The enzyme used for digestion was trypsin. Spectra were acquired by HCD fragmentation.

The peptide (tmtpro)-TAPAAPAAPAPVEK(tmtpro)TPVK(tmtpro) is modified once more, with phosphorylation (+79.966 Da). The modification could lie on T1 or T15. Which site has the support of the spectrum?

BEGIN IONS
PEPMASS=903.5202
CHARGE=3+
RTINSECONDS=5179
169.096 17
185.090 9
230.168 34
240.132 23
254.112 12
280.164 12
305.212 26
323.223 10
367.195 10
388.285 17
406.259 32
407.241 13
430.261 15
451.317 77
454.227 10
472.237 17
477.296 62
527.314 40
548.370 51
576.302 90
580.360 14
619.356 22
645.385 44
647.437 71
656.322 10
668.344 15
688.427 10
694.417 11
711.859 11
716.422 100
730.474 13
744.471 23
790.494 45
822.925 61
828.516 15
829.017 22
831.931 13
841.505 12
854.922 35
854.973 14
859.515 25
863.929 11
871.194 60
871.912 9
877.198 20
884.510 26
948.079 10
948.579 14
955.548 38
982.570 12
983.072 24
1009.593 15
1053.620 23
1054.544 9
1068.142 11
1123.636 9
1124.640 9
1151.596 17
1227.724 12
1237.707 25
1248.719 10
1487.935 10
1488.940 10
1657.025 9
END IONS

For b2 at 477.296, b4 at 645.385 and b5 at 716.422, T15 gives a match and placement on T1 gives none. The peptide is (tmtpro)-TAPAAPAAPAPVEK(tmtpro)T(ph)PVK(tmtpro), with the modification on T15.

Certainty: very strong
Ion assignments:
451.32: y1
647.44: y3
406.26: b1
477.30: b2
645.39: b4
716.42: b5
884.51: b7
955.55: b8
1123.64: b10
730.47: y4-H3PO4
1487.94: y8-H3PO4
744.47: y8-H3PO4++
828.52: y10-H3PO4++
948.08: y13-H3PO4++
982.57: b15-H3PO4++
688.43: a5
240.13: int APA
305.21: intact tag
829.02: y10-H3PO4++ M+1
948.58: y13-H3PO4++ M+1
983.07: b15-H3PO4++ M+1
1124.64: b10 M+1
1488.94: y8-H3PO4 M+1